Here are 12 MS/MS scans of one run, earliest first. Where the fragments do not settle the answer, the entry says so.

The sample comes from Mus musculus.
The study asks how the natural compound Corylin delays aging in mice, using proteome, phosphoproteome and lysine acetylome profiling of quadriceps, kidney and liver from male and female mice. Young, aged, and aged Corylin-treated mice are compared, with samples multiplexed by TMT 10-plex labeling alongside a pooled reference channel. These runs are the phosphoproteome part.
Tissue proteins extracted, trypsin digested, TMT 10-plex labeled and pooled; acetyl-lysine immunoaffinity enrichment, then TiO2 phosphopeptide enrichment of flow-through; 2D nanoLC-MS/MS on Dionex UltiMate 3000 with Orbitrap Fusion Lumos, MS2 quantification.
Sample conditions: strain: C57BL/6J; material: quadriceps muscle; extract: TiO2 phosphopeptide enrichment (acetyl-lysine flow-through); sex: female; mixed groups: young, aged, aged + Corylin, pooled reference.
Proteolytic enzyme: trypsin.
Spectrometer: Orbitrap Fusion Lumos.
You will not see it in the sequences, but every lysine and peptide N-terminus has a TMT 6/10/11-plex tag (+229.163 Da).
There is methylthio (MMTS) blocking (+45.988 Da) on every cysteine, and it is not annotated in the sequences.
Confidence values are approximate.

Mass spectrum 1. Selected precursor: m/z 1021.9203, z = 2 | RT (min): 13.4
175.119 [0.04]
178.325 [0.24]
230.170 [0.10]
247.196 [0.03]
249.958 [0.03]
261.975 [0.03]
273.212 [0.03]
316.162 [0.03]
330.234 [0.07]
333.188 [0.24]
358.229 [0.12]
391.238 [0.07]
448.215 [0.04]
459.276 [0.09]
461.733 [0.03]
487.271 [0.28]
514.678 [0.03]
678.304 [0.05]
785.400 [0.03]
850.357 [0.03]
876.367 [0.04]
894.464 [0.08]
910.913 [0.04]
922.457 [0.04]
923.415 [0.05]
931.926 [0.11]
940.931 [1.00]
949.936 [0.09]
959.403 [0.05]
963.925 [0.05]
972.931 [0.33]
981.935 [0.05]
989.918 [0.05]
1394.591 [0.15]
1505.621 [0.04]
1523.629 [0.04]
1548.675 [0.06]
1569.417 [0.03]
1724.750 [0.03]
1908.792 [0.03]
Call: QEPGGSHM[Oxidation]S[Phospho]ETEDTGR
Confidence: probable
Error: +0.5 ppm | Matched intensity: 41% | Source protein: G patch domain-containing protein 8 (Gpatch8, A2A6A1) | Protein positions: 640-655
Peak annotations: p-98(2+) at 972.931 | b2 at 487.271 | y3 at 333.188 | b1 at 358.229 | whole tag at 230.170 | a2 at 459.276 | a7 at 894.464 | a1 at 330.234 | y6 at 678.304 | p-64(2+) at 989.918 | y4 at 448.215 | b7 at 922.457 | y8-98 at 876.367 | y1 at 175.119 | b6 at 785.400 | y3-17 at 316.162

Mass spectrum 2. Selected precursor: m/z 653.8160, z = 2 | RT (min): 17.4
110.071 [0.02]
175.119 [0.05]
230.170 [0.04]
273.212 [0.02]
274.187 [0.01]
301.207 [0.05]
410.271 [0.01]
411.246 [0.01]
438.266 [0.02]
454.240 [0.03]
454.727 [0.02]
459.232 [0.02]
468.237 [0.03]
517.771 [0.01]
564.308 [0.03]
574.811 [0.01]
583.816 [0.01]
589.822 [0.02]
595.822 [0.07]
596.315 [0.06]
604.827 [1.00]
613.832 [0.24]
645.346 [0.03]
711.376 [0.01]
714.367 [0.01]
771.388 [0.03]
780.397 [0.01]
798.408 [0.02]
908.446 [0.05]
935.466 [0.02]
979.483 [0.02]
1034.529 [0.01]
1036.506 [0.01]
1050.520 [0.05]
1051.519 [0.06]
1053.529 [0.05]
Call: AHGS[Phospho]FSHVR
Confidence: confident
Error: -0.6 ppm | Matched intensity: 69% | Source protein: EH domain-binding protein 1-like protein 1 (Ehbp1l1, Q99MS7) | Protein positions: 1457-1465
Peak annotations: p-98(2+) at 604.827 | y8-98 at 908.446 | y1 at 175.119 | b1 at 301.207 | whole tag at 230.170 | y7-98 at 771.388 | b7-98(2+) at 468.237 | b4-98 at 564.308 | y5 at 645.346 | a1 at 273.212 | b2 at 438.266 | b7-98 at 935.466 | b6-98 at 798.408 | immonium H at 110.071 | y8-98(2+) at 454.727 | b5-98 at 711.376 | b8-98(2+) at 517.771 | y3 at 411.246 | b8-98 at 1034.529 | y2 at 274.187 | y6-98 at 714.367 | a2 at 410.271

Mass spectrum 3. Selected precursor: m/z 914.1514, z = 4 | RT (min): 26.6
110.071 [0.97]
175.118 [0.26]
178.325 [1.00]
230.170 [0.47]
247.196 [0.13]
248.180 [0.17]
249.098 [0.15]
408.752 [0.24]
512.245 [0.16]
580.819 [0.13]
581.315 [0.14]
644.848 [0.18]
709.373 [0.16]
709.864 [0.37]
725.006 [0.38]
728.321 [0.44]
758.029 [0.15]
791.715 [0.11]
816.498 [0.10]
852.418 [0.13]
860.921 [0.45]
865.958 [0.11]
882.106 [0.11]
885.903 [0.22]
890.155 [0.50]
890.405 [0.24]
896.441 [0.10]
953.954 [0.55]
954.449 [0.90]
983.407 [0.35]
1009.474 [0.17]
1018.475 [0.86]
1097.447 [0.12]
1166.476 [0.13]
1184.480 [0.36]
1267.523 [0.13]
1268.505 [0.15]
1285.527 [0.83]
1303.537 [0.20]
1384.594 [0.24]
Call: NKDQSEQETSDADQHVTSNAS[Phospho]DSESSYR
Confidence: confident
Error: -1.1 ppm | Matched intensity: 58%
Peak annotations: immonium H at 110.071 | b13(2+) isotope at 954.449 | y12-98 at 1285.527 | b13(2+) at 953.954 | whole tag at 230.170 | b11(2+) at 860.921 | y6 at 728.321 | y11-98 at 1184.480 | y9-98 at 983.407 | y1 at 175.118 | y13-98 at 1384.594 | b3(2+) at 408.752 | b7(2+) at 644.848 | b14-17(2+) at 1009.474 | b8(2+) at 709.373 | y4 at 512.245 | b6(2+) isotope at 581.315 | b6(2+) at 580.819 | y10-98 at 1097.447 | b12(2+) at 896.441 | b3 at 816.498

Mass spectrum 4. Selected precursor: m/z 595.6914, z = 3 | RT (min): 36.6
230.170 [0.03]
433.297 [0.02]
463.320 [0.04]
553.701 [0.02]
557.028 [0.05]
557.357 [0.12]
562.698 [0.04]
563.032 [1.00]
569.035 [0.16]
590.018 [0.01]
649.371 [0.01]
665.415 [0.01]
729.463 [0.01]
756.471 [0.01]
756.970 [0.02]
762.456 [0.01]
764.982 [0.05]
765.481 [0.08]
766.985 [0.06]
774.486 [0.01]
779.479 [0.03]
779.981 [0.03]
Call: RKLS[Phospho]LSEGK
Confidence: probable
Error: -0.3 ppm | Matched intensity: 62% | Source protein: Cytokine-like nuclear factor N-PAC (Glyr1, Q922P9) | Protein positions: 127-135
Peak annotations: p-98(3+) at 563.032 | b4-98(2+) at 463.320 | whole tag at 230.170 | y2 at 433.297 | p-17(3+) at 590.018 | y5 at 762.456 | y4 at 649.371

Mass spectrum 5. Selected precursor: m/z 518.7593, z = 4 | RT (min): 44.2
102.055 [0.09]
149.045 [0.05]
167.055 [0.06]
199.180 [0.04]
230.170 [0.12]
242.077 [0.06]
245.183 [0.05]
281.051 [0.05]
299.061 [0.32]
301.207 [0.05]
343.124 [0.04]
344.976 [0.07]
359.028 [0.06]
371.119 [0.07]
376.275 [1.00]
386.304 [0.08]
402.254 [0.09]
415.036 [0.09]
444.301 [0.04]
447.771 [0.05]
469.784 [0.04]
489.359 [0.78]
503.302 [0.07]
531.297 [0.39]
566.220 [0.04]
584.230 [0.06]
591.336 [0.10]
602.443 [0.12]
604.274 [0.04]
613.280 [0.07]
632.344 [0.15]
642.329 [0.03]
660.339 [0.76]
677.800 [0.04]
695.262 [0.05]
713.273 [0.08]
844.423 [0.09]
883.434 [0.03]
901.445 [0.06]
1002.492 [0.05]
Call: ATEEPSGTGS[Phospho]DELIK
Confidence: probable
Not ruled out: ATEEPSGT[Phospho]GSDELIK [unlikely]
Error: -2.3 ppm | Matched intensity: 71% | Source protein: Caveolae-associated protein 1 (Cavin1, O54724) | Protein positions: 33-47
Peak annotations for the leading candidate: y1 at 376.275 | y2 at 489.359 | b4 at 660.339 | b3 at 531.297 | a4 at 632.344 | y3 at 602.443 | whole tag at 230.170 | b6 at 844.423 | immonium E at 102.055 | b2 at 402.254 | a3 at 503.302 | b7 at 901.445 | b1 at 301.207 | b8 at 1002.492 | y2(2+) at 245.183 | b7-18 at 883.434 | b4-18 at 642.329

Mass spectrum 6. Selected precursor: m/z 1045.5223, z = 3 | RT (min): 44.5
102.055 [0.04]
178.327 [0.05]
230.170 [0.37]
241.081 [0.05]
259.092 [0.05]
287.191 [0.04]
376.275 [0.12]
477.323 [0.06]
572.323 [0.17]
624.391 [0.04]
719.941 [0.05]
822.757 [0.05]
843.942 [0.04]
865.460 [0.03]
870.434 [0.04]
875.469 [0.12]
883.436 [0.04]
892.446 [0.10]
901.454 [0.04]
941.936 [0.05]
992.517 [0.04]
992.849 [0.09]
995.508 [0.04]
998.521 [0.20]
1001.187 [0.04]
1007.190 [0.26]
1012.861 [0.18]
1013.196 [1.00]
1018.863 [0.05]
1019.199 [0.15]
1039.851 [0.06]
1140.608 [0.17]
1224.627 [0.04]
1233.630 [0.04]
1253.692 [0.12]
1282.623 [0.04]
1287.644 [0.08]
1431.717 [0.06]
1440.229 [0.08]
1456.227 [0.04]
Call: GLGDQSSSRTS[Phospho]PGRADLPGSSSTFTK
Confidence: possible
Not ruled out: GLGDQS[Phospho]SSRTSPGRADLPGSSSTFTK [unlikely]; GLGDQSS[Phospho]SRTSPGRADLPGSSSTFTK [unlikely]; GLGDQSSS[Phospho]RTSPGRADLPGSSSTFTK [unlikely]
Source protein: Sorbin and SH3 domain-containing protein 2 (Sorbs2, Q3UTJ2) | Protein positions: 348-373
Peak annotations for the leading candidate: whole tag at 230.170 | p-98(3+) at 1012.861 | b4 at 572.323 | y9 at 1140.608 | y10 at 1253.692 | y1 at 376.275 | y15(2+) at 875.469 | b16-98(2+) at 892.446 | b11-98 at 1287.644 | y2 at 477.323 | p-17(3+) at 1039.851 | y3 at 624.391 | b1 at 287.191

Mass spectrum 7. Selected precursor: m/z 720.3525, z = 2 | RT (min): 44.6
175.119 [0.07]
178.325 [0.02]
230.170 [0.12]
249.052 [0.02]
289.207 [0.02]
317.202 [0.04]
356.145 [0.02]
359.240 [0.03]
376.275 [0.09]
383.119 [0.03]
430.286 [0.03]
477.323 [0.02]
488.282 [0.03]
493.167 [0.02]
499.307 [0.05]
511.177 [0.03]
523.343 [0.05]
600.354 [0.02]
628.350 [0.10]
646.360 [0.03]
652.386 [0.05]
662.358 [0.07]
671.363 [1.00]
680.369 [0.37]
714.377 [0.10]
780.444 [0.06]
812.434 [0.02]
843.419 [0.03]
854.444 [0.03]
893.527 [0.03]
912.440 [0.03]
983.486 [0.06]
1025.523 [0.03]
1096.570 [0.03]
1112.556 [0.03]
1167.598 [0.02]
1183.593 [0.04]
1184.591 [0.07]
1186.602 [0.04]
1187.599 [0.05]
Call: SLS[Phospho]EPEELAR
Confidence: confident
Error: -0.2 ppm | Matched intensity: 61% | Source protein: Protein FAM53A (Fam53a, E9PV82) | Protein positions: 117-126
Peak annotations: p-98(2+) at 671.363 | whole tag at 230.170 | y6 at 714.377 | b4-98 at 628.350 | y1 at 175.119 | b7-98 at 983.486 | b3-98 at 499.307 | b1 at 317.202 | y3 at 359.240 | y7 at 843.419 | y4 at 488.282 | y8-98 at 912.440 | b6-98 at 854.444 | y9-98 at 1025.523 | b2 at 430.286 | b8-98 at 1096.570 | internal EPE at 356.145 | b9-98 at 1167.598 | a1 at 289.207

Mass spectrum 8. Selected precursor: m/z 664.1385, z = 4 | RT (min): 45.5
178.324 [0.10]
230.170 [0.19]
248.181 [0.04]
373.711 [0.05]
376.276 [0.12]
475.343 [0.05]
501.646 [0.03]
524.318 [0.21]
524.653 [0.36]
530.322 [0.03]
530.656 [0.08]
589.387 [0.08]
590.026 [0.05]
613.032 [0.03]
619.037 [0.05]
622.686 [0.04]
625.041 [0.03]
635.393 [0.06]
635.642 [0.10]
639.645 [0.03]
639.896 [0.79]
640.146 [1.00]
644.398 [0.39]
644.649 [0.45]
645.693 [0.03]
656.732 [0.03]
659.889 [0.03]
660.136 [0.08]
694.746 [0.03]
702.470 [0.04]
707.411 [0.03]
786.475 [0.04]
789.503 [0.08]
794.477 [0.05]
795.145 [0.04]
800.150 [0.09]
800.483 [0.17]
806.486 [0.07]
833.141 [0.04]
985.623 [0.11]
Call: EVKAEEKS[Phospho]PVSINVK
Confidence: probable
Error: -1.0 ppm | Matched intensity: 13% | Source protein: Cyclin-L1 (Ccnl1, Q52KE7) | Protein positions: 351-365
Peak annotations: whole tag at 230.170 | y1 at 376.276 | y7 at 985.623 | y5 at 789.503 | y3 at 589.387 | y2 at 475.343 | y4 at 702.470 | p-98(4+) at 639.645

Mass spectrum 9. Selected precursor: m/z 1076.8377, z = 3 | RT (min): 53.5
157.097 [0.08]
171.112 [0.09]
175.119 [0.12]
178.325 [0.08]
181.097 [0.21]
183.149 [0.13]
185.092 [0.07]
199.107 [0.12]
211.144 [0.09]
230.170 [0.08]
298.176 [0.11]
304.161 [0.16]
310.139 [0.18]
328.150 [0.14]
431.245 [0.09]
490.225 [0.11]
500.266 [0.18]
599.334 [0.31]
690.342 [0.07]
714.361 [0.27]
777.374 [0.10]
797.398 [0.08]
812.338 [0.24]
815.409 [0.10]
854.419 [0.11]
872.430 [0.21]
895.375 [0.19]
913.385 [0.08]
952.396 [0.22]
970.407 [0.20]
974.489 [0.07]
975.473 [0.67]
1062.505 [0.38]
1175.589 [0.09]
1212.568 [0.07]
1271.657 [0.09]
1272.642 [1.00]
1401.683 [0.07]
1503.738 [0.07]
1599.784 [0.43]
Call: SNS[Phospho]VDTGPSSSLSTPTEPLSPTSSLGEER
Confidence: probable
Error: -0.3 ppm | Matched intensity: 92% | Source protein: Glycogen [starch] synthase, muscle (Gys1, Q9Z1E4) | Protein positions: 709-737
Peak annotations: y12 at 1272.642 | y9 at 975.473 | y15 at 1599.784 | y10 at 1062.505 | b4-98 at 599.334 | b5-98 at 714.361 | b5 at 812.338 | b7-18 at 952.396 | b7-98 at 872.430 | internal TP-18 at 181.097 | b7 at 970.407 | b6-18 at 895.375 | b3-98 at 500.266 | internal PTE-18 at 310.139 | y2 at 304.161 | internal PTE at 328.150 | internal PL-28 at 183.149 | internal TP at 199.107 | y1 at 175.119 | internal PLS at 298.176 | y4 at 490.225 | b6-98 at 815.409 | y7 at 777.374 | b2 at 431.245 | y11 at 1175.589 | internal PL at 211.144 | internal LG at 171.112 | b6 at 913.385 | whole tag at 230.170 | internal PS-28 at 157.097 | y13 at 1401.683 | internal PS at 185.092 | y6 at 690.342

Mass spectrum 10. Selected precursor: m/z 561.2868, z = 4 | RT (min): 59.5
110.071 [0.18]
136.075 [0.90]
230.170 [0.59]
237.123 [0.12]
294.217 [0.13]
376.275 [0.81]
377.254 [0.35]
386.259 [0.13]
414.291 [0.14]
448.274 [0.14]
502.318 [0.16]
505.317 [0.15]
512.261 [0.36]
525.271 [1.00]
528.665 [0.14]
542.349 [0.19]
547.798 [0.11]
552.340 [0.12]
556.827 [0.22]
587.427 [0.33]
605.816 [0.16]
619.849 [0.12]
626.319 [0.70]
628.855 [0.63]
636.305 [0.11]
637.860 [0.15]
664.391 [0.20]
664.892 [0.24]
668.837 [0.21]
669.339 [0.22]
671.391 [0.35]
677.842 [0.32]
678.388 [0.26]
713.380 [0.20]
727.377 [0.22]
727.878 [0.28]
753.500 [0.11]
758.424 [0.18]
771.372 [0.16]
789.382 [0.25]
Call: KPS[Phospho]PFDSGVYTCK
Confidence: confident
Error: -0.1 ppm | Matched intensity: 69% | Source protein: Myosin-binding protein H (Mybph, P70402) | Protein positions: 449-461
Peak annotations: y2 at 525.271 | immonium Y at 136.075 | y1 at 376.275 | y3 at 626.319 | b8-98(2+) at 628.855 | whole tag at 230.170 | b3-98(2+) at 377.254 | b1 at 587.427 | b8(2+) at 677.842 | b9(2+) isotope at 727.878 | b9-98(2+) at 678.388 | y4 at 789.382 | b9(2+) at 727.377 | b6-98(2+) at 556.827 | b8-18(2+) isotope at 669.339 | b8-18(2+) at 668.837 | y4-18 at 771.372 | b6(2+) at 605.816 | b1(2+) at 294.217 | b3-98 at 753.500

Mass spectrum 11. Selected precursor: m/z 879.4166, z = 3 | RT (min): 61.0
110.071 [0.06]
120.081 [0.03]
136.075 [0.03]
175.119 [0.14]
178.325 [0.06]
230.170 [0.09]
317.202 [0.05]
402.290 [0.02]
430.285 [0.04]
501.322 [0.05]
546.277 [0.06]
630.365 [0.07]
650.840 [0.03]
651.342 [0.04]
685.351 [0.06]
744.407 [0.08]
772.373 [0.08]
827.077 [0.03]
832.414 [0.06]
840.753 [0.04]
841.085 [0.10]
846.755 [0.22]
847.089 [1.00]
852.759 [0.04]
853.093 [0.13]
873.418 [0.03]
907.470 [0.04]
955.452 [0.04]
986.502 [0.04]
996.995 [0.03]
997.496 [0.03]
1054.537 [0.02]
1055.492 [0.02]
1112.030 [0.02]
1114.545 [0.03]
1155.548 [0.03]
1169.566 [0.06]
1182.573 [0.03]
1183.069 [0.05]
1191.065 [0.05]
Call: SLAENYFDS[Phospho]TGRLTPEFSHR
Confidence: probable
Not ruled out: SLAENYFDST[Phospho]GRLTPEFSHR [unlikely]
Error: +0.3 ppm | Matched intensity: 47% | Source protein: Glutathione S-transferase LANCL1 (Lancl1, O89112) | Protein positions: 16-35
Peak annotations for the leading candidate: p-98(3+) at 846.755 | y1 at 175.119 | whole tag at 230.170 | y6 at 772.373 | b5 at 744.407 | b4 at 630.365 | y4 at 546.277 | b8 at 1169.566 | immonium H at 110.071 | y12-98(2+) at 685.351 | b1 at 317.202 | b19-98(2+) isotope at 1183.069 | b3 at 501.322 | b6 at 907.470 | b2 at 430.285 | y11(2+) isotope at 651.342 | y8 at 986.502 | b16-98(2+) isotope at 997.496 | immonium Y at 136.075 | y7 at 873.418 | b19-98(2+) at 1182.573 | immonium F at 120.081 | y11(2+) at 650.840 | b16-98(2+) at 996.995 | a2 at 402.290 | b7 at 1054.537

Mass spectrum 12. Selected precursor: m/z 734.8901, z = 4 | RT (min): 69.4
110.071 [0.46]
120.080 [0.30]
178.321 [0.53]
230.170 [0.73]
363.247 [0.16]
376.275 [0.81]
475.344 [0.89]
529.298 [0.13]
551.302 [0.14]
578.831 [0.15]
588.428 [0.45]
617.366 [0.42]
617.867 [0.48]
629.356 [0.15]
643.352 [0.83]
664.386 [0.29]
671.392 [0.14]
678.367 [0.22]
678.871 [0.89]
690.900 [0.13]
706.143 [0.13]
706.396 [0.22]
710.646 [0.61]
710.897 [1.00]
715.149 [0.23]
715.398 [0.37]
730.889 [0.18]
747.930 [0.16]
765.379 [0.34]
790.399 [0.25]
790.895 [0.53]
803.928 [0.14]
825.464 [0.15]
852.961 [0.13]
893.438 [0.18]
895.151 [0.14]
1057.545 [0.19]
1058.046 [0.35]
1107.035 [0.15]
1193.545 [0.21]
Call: ETVFTKS[Phospho]PYQEFTDHLVK
Confidence: likely
Not ruled out: ETVFT[Phospho]KSPYQEFTDHLVK [unlikely]
Peak annotations for the leading candidate: y2 at 475.344 | y1 at 376.275 | whole tag at 230.170 | b7-98(2+) isotope at 617.867 | immonium H at 110.071 | y3 at 588.428 | b7-98(2+) at 617.366 | b14-98(2+) isotope at 1058.046 | immonium F at 120.080 | b4 at 706.396 | b14-98(2+) at 1057.545 | y4(2+) at 363.247